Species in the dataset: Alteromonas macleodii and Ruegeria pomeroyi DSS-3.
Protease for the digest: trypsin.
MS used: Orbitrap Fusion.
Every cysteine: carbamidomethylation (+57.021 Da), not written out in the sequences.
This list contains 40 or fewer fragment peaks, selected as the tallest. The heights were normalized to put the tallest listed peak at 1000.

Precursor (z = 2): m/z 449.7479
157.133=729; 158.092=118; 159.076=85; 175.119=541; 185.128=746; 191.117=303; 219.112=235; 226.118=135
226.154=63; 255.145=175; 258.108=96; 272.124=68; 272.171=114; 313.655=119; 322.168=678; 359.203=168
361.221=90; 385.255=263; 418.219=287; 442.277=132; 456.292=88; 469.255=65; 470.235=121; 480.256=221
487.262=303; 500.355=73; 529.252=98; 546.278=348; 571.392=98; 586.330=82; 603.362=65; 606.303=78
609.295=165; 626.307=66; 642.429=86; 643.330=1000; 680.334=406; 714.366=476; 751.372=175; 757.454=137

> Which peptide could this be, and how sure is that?
1) ALAPQGWR: 0.99

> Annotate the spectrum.
m/z 643.330: y5
m/z 185.128: b2
m/z 157.133: a2
m/z 322.168: y5^2+
m/z 175.119: y1
m/z 714.366: y6
m/z 546.278: y4
m/z 418.219: y3
m/z 226.118: int PQ
m/z 313.655: y5-NH3^2+
m/z 158.092: y1-NH3
m/z 529.252: y4-NH3
m/z 626.307: y5-NH3

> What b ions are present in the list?
b2.

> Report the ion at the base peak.
Ion: y5. m/z: 643.330. Corresponds to the last 5 residues (PQGWR), charge 1+.

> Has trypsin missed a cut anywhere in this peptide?
Missed cleavages: none.

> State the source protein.
NAD-dependent epimerase/dehydratase domain-containing protein (SPO3755, Q5LM08, Ruegeria pomeroyi), residues 20 to 27.